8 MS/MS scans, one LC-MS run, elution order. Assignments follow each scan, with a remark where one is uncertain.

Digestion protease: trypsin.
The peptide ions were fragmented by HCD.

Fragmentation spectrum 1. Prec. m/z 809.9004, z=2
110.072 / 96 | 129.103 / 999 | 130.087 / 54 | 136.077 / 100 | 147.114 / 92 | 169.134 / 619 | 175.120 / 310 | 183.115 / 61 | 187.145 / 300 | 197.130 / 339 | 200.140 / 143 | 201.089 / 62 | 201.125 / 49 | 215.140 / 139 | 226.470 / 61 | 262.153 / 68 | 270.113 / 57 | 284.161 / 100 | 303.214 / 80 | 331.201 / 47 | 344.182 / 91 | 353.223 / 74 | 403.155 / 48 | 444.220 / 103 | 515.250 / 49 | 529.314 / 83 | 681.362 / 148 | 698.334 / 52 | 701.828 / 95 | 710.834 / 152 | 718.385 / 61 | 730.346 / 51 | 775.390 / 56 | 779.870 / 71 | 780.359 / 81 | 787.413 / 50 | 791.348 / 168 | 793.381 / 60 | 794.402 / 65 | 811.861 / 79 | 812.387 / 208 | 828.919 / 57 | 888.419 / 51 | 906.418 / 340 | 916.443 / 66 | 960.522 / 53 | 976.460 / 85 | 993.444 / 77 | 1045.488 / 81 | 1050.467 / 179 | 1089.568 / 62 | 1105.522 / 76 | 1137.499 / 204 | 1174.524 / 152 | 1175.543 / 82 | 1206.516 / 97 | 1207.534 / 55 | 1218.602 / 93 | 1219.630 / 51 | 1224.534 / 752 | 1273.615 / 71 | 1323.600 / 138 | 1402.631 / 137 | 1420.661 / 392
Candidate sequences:
* AESIEENKVVEESR (prob. 90%)
Precursor error: +1.0 ppm
Backbone bonds with an ion: 7 of 13
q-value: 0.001
Order not fixed by the main ion series: A1-E2, S3-I4, N7-K8, V9-E12
Peak labels:
110.072 / 96 ? | 129.103 / 999 ? | 130.087 / 54 ? | 136.077 / 100 ? | 147.114 / 92 ? | 169.134 / 619 ? | 175.120 / 310 y1 | 183.115 / 61 ? | 187.145 / 300 ? | 197.130 / 339 ? | 200.140 / 143 ? | 201.089 / 62 b2 | 201.125 / 49 ? | 215.140 / 139 ? | 226.470 / 61 ? | 262.153 / 68 y2 | 270.113 / 57 b3-H2O | 284.161 / 100 ? | 303.214 / 80 ? | 331.201 / 47 ? | 344.182 / 91 ? | 353.223 / 74 ? | 403.155 / 48 ? | 444.220 / 103 ? | 515.250 / 49 ? | 529.314 / 83 ? | 681.362 / 148 ? | 698.334 / 52 ? | 701.828 / 95 ? | 710.834 / 152 ? | 718.385 / 61 y6 | 730.346 / 51 ? | 775.390 / 56 ? | 779.870 / 71 ? | 780.359 / 81 ? | 787.413 / 50 ? | 791.348 / 168 ? | 793.381 / 60 ? | 794.402 / 65 ? | 811.861 / 79 ? | 812.387 / 208 ? | 828.919 / 57 ? | 888.419 / 51 ? | 906.418 / 340 ? | 916.443 / 66 ? | 960.522 / 53 y8 | 976.460 / 85 ? | 993.444 / 77 ? | 1045.488 / 81 ? | 1050.467 / 179 ? | 1089.568 / 62 y9 | 1105.522 / 76 ? | 1137.499 / 204 ? | 1174.524 / 152 ? | 1175.543 / 82 ? | 1206.516 / 97 ? | 1207.534 / 55 ? | 1218.602 / 93 y10 | 1219.630 / 51 ? | 1224.534 / 752 ? | 1273.615 / 71 ? | 1323.600 / 138 ? | 1402.631 / 137 ? | 1420.661 / 392 ?

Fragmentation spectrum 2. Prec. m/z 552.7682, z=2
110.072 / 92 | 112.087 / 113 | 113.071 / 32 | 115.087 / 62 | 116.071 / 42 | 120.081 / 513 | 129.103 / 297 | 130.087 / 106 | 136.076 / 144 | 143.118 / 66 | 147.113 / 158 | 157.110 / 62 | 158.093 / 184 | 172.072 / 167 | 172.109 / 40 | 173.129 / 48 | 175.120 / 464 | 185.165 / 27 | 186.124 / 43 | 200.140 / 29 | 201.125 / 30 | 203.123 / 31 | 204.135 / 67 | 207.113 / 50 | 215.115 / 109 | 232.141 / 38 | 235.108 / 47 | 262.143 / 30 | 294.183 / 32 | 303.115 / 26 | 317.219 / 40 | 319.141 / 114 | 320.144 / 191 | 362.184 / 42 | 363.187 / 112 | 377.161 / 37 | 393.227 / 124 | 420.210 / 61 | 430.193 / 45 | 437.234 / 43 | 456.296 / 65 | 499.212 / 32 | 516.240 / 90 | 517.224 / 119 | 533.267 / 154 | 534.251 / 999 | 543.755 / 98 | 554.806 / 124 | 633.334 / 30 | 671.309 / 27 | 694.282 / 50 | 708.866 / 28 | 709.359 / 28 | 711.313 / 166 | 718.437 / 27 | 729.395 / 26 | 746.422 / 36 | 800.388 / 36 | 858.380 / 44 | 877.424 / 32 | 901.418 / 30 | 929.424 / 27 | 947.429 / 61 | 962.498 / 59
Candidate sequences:
* RFEYDFAR with an M+1 precursor (prob. 95%)
Backbone bonds with an ion: 5 of 7
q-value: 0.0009
Order not fixed by the main ion series: F2-E3, Y4-D5
Peak labels:
110.072 / 92 ? | 112.087 / 113 imm. R-NH3 | 113.071 / 32 ? | 115.087 / 62 ? | 116.071 / 42 ? | 120.081 / 513 imm. F | 129.103 / 297 ? | 130.087 / 106 ? | 136.076 / 144 imm. Y | 143.118 / 66 ? | 147.113 / 158 ? | 157.110 / 62 y1-H2O | 158.093 / 184 y1-NH3 | 172.072 / 167 ? | 172.109 / 40 ? | 173.129 / 48 ? | 175.120 / 464 y1 | 185.165 / 27 ? | 186.124 / 43 ? | 200.140 / 29 ? | 201.125 / 30 ? | 203.123 / 31 ? | 204.135 / 67 ? | 207.113 / 50 ? | 215.115 / 109 ? | 232.141 / 38 ? | 235.108 / 47 ? | 262.143 / 30 ? | 294.183 / 32 ? | 303.115 / 26 ? | 317.219 / 40 ? | 319.141 / 114 ? | 320.144 / 191 ? | 362.184 / 42 ? | 363.187 / 112 ? | 377.161 / 37 ? | 393.227 / 124 y3 | 420.210 / 61 ? | 430.193 / 45 ? | 437.234 / 43 ? | 456.296 / 65 ? | 499.212 / 32 ? | 516.240 / 90 ? | 517.224 / 119 ? | 533.267 / 154 ? | 534.251 / 999 ? | 543.755 / 98 precursor-NH3++ | 554.806 / 124 ? | 633.334 / 30 ? | 671.309 / 27 y5 | 694.282 / 50 b5-NH3 | 708.866 / 28 ? | 709.359 / 28 ? | 711.313 / 166 b5 | 718.437 / 27 ? | 729.395 / 26 ? | 746.422 / 36 ? | 800.388 / 36 ? | 858.380 / 44 b6 | 877.424 / 32 ? | 901.418 / 30 a7 | 929.424 / 27 b7 | 947.429 / 61 y7 | 962.498 / 59 ?

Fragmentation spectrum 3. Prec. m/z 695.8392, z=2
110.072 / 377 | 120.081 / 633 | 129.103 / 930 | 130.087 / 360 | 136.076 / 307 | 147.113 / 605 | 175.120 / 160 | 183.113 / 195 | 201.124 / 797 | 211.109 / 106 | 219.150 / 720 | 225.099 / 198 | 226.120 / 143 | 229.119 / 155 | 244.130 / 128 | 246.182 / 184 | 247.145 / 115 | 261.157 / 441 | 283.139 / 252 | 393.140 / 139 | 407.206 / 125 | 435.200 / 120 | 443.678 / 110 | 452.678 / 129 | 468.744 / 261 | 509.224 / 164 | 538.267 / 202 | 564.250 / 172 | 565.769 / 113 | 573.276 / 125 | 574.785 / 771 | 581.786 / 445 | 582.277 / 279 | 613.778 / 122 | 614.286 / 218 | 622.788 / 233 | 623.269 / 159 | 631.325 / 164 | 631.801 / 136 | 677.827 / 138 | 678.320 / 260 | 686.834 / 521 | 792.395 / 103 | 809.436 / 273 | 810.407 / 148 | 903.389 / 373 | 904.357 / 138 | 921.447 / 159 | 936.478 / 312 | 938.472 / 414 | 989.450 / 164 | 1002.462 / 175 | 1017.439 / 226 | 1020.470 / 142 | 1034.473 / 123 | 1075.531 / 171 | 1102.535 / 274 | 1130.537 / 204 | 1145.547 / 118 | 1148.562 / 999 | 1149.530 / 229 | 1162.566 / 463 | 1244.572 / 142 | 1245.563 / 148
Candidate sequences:
* EVSHEWNLINK + a sodium ion in place of a proton (+21.982 Da) (site open) (prob. 90%)
Peak labels:
110.072 / 377 imm. H | 120.081 / 633 ? | 129.103 / 930 y1-H2O | 130.087 / 360 y1-NH3 | 136.076 / 307 ? | 147.113 / 605 y1 | 175.120 / 160 ? | 183.113 / 195 ? | 201.124 / 797 a2 | 211.109 / 106 b2-H2O | 219.150 / 720 ? | 225.099 / 198 internal SH | 226.120 / 143 ? | 229.119 / 155 b2 | 244.130 / 128 y2-NH3 | 246.182 / 184 ? | 247.145 / 115 ? | 261.157 / 441 y2 | 283.139 / 252 ? | 393.140 / 139 ? | 407.206 / 125 ? | 435.200 / 120 b4-H2O | 443.678 / 110 b7-H2O++ | 452.678 / 129 b7++ | 468.744 / 261 ? | 509.224 / 164 b8++ | 538.267 / 202 y8++ | 564.250 / 172 ? | 565.769 / 113 b9++ | 573.276 / 125 y9-NH3++ | 574.785 / 771 ? | 581.786 / 445 y9++ | 582.277 / 279 ? | 613.778 / 122 b10-H2O++ | 614.286 / 218 ? | 622.788 / 233 b10++ | 623.269 / 159 ? | 631.325 / 164 y10++ | 631.801 / 136 ? | 677.827 / 138 ? | 678.320 / 260 ? | 686.834 / 521 precursor-H2O++ | 792.395 / 103 ? | 809.436 / 273 ? | 810.407 / 148 ? | 903.389 / 373 ? | 904.357 / 138 b7 | 921.447 / 159 y7-NH3 | 936.478 / 312 ? | 938.472 / 414 y7 | 989.450 / 164 a8 | 1002.462 / 175 ? | 1017.439 / 226 b8 | 1020.470 / 142 ? | 1034.473 / 123 ? | 1075.531 / 171 y8 | 1102.535 / 274 a9 | 1130.537 / 204 b9 | 1145.547 / 118 y9-NH3 | 1148.562 / 999 ? | 1149.530 / 229 ? | 1162.566 / 463 y9 | 1244.572 / 142 b10 | 1245.563 / 148 ?

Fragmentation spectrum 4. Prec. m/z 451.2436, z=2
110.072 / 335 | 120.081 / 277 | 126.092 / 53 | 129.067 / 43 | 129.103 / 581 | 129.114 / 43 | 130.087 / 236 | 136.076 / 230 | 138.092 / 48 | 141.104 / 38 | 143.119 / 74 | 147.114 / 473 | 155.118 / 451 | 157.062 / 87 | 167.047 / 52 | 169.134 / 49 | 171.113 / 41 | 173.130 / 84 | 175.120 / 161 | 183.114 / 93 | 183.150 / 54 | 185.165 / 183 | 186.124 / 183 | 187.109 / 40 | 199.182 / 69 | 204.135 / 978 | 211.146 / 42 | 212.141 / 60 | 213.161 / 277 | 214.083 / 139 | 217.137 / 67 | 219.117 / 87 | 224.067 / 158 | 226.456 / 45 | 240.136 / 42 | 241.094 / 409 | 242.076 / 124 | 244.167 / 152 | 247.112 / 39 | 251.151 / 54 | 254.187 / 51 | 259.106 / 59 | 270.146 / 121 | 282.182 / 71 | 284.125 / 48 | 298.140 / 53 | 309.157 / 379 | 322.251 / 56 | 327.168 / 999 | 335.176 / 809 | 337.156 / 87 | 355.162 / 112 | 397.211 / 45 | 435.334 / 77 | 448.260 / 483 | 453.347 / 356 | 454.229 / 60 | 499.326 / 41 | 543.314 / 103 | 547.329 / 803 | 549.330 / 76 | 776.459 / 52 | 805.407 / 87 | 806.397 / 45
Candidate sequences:
* GDS[-18.0106]IVLMGK (prob. 45%)
* GD[-18.0106]SIVLMGK (prob. 45%)
Peak labels (top candidate):
110.072 / 335 ? | 120.081 / 277 ? | 126.092 / 53 ? | 129.067 / 43 ? | 129.103 / 581 y1-H2O | 129.114 / 43 ? | 130.087 / 236 y1-NH3 | 136.076 / 230 ? | 138.092 / 48 ? | 141.104 / 38 ? | 143.119 / 74 ? | 147.114 / 473 y1 | 155.118 / 451 ? | 157.062 / 87 ? | 167.047 / 52 ? | 169.134 / 49 ? | 171.113 / 41 ? | 173.130 / 84 ? | 175.120 / 161 ? | 183.114 / 93 ? | 183.150 / 54 ? | 185.165 / 183 ? | 186.124 / 183 y2-H2O | 187.109 / 40 y2-NH3 | 199.182 / 69 ? | 204.135 / 978 y2 | 211.146 / 42 ? | 212.141 / 60 ? | 213.161 / 277 ? | 214.083 / 139 a3 | 217.137 / 67 ? | 219.117 / 87 ? | 224.067 / 158 b3-H2O | 226.456 / 45 ? | 240.136 / 42 ? | 241.094 / 409 ? | 242.076 / 124 b3 | 244.167 / 152 ? | 247.112 / 39 ? | 251.151 / 54 ? | 254.187 / 51 ? | 259.106 / 59 ? | 270.146 / 121 ? | 282.182 / 71 internal S[-18.0106]IV | 284.125 / 48 ? | 298.140 / 53 internal DS[-18.0106]I | 309.157 / 379 ? | 322.251 / 56 ? | 327.168 / 999 a4 | 335.176 / 809 y3 | 337.156 / 87 ? | 355.162 / 112 b4 | 397.211 / 45 internal DS[-18.0106]IV | 435.334 / 77 ? | 448.260 / 483 y4 | 453.347 / 356 ? | 454.229 / 60 b5 | 499.326 / 41 ? | 543.314 / 103 ? | 547.329 / 803 y5 | 549.330 / 76 ? | 776.459 / 52 ? | 805.407 / 87 ? | 806.397 / 45 ?

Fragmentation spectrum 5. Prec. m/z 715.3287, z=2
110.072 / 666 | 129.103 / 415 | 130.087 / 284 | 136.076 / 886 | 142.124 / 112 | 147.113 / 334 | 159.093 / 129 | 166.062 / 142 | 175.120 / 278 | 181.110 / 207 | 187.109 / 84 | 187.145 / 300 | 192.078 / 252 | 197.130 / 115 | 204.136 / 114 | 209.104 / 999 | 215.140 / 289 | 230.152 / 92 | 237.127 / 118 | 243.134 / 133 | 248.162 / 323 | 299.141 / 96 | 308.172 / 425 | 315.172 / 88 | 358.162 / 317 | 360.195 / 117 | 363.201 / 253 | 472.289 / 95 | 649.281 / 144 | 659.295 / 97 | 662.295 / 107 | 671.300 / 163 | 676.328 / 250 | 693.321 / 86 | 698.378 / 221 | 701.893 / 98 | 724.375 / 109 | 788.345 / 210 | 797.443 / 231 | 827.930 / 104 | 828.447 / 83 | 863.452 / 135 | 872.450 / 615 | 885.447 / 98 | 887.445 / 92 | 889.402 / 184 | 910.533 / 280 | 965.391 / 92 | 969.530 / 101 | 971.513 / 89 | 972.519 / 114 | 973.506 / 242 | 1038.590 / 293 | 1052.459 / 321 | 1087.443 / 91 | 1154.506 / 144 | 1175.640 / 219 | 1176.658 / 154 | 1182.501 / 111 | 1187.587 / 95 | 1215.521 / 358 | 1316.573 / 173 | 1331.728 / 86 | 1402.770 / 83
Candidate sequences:
* LTYYTPEYETK with a sodium ion in place of a proton (+21.982 Da) (unlocalised) (prob. 90%)
Peak labels:
110.072 / 666 ? | 129.103 / 415 y1-H2O | 130.087 / 284 y1-NH3 | 136.076 / 886 imm. Y | 142.124 / 112 ? | 147.113 / 334 y1 | 159.093 / 129 ? | 166.062 / 142 ? | 175.120 / 278 ? | 181.110 / 207 ? | 187.109 / 84 ? | 187.145 / 300 a2 | 192.078 / 252 ? | 197.130 / 115 b2-H2O | 204.136 / 114 ? | 209.104 / 999 ? | 215.140 / 289 b2 | 230.152 / 92 y2-H2O | 237.127 / 118 ? | 243.134 / 133 ? | 248.162 / 323 y2 | 299.141 / 96 ? | 308.172 / 425 ? | 315.172 / 88 ? | 358.162 / 317 ? | 360.195 / 117 b3-H2O | 363.201 / 253 ? | 472.289 / 95 ? | 649.281 / 144 ? | 659.295 / 97 ? | 662.295 / 107 ? | 671.300 / 163 ? | 676.328 / 250 ? | 693.321 / 86 ? | 698.378 / 221 ? | 701.893 / 98 ? | 724.375 / 109 ? | 788.345 / 210 y6 | 797.443 / 231 ? | 827.930 / 104 ? | 828.447 / 83 ? | 863.452 / 135 ? | 872.450 / 615 ? | 885.447 / 98 ? | 887.445 / 92 ? | 889.402 / 184 y7 | 910.533 / 280 ? | 965.391 / 92 ? | 969.530 / 101 ? | 971.513 / 89 ? | 972.519 / 114 ? | 973.506 / 242 ? | 1038.590 / 293 ? | 1052.459 / 321 y8 | 1087.443 / 91 ? | 1154.506 / 144 a9 | 1175.640 / 219 ? | 1176.658 / 154 ? | 1182.501 / 111 b9 | 1187.587 / 95 ? | 1215.521 / 358 y9 | 1316.573 / 173 y10 | 1331.728 / 86 ? | 1402.770 / 83 ?

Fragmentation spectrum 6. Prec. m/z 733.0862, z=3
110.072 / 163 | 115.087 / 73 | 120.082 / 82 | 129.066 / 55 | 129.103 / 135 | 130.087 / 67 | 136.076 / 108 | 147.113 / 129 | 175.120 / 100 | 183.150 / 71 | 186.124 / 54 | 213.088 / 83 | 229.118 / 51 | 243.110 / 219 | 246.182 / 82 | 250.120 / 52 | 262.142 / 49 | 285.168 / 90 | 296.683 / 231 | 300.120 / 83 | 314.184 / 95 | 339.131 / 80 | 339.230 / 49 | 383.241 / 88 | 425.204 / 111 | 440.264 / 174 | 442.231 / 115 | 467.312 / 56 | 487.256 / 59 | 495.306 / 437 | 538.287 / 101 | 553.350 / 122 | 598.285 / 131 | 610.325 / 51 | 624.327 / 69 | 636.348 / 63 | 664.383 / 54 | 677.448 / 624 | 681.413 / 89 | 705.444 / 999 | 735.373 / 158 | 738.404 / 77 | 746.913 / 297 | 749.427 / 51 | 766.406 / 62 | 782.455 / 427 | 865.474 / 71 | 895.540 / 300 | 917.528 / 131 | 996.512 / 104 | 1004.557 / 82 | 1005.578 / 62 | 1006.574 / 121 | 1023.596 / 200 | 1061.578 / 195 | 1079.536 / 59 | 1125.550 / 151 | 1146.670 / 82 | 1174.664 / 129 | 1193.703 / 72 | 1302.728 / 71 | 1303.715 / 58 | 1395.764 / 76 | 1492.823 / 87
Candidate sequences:
* AGRPIPIPN[+0.9840]SGLQITQLGHVK (prob. 98%)
Precursor error: -0.5 ppm
Backbone bonds with an ion: 18 of 20
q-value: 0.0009
Order not fixed by the main ion series: A1-G2, P4-I5
Peak labels:
110.072 / 163 imm. H | 115.087 / 73 ? | 120.082 / 82 ? | 129.066 / 55 b2 | 129.103 / 135 y1-H2O | 130.087 / 67 y1-NH3 | 136.076 / 108 ? | 147.113 / 129 y1 | 175.120 / 100 ? | 183.150 / 71 ? | 186.124 / 54 ? | 213.088 / 83 internal PN[+0.9840] | 229.118 / 51 ? | 243.110 / 219 ? | 246.182 / 82 y2 | 250.120 / 52 ? | 262.142 / 49 ? | 285.168 / 90 b3 | 296.683 / 231 b6++ | 300.120 / 83 internal PN[+0.9840]S | 314.184 / 95 ? | 339.131 / 80 ? | 339.230 / 49 ? | 383.241 / 88 y3 | 425.204 / 111 ? | 440.264 / 174 y4 | 442.231 / 115 ? | 467.312 / 56 a5 | 487.256 / 59 ? | 495.306 / 437 b5 | 538.287 / 101 ? | 553.350 / 122 y5 | 598.285 / 131 internal PN[+0.9840]SGLQ | 610.325 / 51 ? | 624.327 / 69 ? | 636.348 / 63 ? | 664.383 / 54 y6-NH3 | 677.448 / 624 a7 | 681.413 / 89 y6 | 705.444 / 999 b7 | 735.373 / 158 ? | 738.404 / 77 y14-NH3++ | 746.913 / 297 y14++ | 749.427 / 51 ? | 766.406 / 62 ? | 782.455 / 427 y7 | 865.474 / 71 ? | 895.540 / 300 y8 | 917.528 / 131 b9 | 996.512 / 104 ? | 1004.557 / 82 b10 | 1005.578 / 62 ? | 1006.574 / 121 y9-NH3 | 1023.596 / 200 y9 | 1061.578 / 195 b11 | 1079.536 / 59 ? | 1125.550 / 151 ? | 1146.670 / 82 a12 | 1174.664 / 129 b12 | 1193.703 / 72 y11 | 1302.728 / 71 b13 | 1303.715 / 58 ? | 1395.764 / 76 y13 | 1492.823 / 87 y14

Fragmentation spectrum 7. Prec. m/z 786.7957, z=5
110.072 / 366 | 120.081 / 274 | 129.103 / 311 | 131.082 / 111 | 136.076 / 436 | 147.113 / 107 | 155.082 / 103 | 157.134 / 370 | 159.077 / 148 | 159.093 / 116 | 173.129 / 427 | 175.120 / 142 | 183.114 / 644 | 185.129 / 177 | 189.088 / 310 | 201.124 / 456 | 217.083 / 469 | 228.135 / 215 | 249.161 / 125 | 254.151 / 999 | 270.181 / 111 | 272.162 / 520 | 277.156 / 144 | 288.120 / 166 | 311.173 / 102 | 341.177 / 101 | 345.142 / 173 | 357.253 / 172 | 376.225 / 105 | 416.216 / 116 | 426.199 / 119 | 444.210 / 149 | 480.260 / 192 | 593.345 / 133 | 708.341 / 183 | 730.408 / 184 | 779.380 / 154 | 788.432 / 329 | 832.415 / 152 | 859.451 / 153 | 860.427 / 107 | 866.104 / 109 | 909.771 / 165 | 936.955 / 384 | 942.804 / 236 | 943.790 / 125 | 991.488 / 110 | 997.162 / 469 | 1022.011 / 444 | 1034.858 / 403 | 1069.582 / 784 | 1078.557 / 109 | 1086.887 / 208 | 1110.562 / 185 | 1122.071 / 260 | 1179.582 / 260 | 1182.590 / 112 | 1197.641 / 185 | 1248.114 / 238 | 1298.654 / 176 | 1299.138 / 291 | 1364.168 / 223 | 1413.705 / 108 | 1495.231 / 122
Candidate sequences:
* ISALSEAGVIYVMTHDSIGLGEDGPT[-18.0106]HQPIEHLASFR (prob. 40%)
* ISALSEAGVIYVMTHDSIGLGED[-18.0106]GPTHQPIEHLASFR (prob. 30%)
* ISALSEAGVIYVMTHDSIGLGE[-18.0106]DGPTHQPIEHLASFR (prob. 15%)
Peak labels (top candidate):
110.072 / 366 imm. H | 120.081 / 274 imm. F | 129.103 / 311 ? | 131.082 / 111 internal SA-CO | 136.076 / 436 imm. Y | 147.113 / 107 ? | 155.082 / 103 internal GP | 157.134 / 370 internal AL-CO | 159.077 / 148 internal SA | 159.093 / 116 ? | 173.129 / 427 a2 | 175.120 / 142 y1 | 183.114 / 644 b2-H2O | 185.129 / 177 internal AL | 189.088 / 310 internal SE-CO | 201.124 / 456 b2 | 217.083 / 469 internal SE | 228.135 / 215 internal AGV | 249.161 / 125 internal IY-CO | 254.151 / 999 b3-H2O | 270.181 / 111 internal GVI | 272.162 / 520 b3 | 277.156 / 144 internal IY | 288.120 / 166 internal SEA | 311.173 / 102 ? | 341.177 / 101 ? | 345.142 / 173 internal SEAG | 357.253 / 172 ? | 376.225 / 105 internal VIY | 416.216 / 116 ? | 426.199 / 119 ? | 444.210 / 149 ? | 480.260 / 192 y4 | 593.345 / 133 y5 | 708.341 / 183 ? | 730.408 / 184 y6 | 779.380 / 154 ? | 788.432 / 329 ? | 832.415 / 152 y23+++ | 859.451 / 153 y7 | 860.427 / 107 ? | 866.104 / 109 y24+++ | 909.771 / 165 y25+++ | 936.955 / 384 y17++ | 942.804 / 236 y26+++ | 943.790 / 125 ? | 991.488 / 110 ? | 997.162 / 469 y27+++ | 1022.011 / 444 y19++ | 1034.858 / 403 y28+++ | 1069.582 / 784 y9 | 1078.557 / 109 y20++ | 1086.887 / 208 y30+++ | 1110.562 / 185 y31+++ | 1122.071 / 260 y21++ | 1179.582 / 260 y22++ | 1182.590 / 112 y33+++ | 1197.641 / 185 y10 | 1248.114 / 238 y23++ | 1298.654 / 176 b26++ | 1299.138 / 291 ? | 1364.168 / 223 y25++ | 1413.705 / 108 y26++ | 1495.231 / 122 y27++

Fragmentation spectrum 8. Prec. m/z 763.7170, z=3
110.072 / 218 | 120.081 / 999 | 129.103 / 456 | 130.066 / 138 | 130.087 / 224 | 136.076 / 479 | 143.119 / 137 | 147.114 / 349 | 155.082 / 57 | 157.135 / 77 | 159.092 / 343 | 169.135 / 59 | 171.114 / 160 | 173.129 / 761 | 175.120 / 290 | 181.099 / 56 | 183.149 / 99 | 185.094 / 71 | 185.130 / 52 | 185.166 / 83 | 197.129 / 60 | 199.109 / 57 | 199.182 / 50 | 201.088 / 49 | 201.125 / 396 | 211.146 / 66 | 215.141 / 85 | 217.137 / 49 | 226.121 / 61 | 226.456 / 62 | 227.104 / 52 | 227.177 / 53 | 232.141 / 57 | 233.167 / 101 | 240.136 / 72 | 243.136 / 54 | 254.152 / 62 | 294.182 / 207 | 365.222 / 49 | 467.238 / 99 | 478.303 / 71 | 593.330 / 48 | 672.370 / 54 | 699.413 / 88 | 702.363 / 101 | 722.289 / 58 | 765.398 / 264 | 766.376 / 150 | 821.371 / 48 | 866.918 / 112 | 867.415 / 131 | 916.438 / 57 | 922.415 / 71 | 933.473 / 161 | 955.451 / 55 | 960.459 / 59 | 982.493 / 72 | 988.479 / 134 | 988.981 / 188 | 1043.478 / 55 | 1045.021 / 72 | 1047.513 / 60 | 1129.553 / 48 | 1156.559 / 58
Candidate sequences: no confident match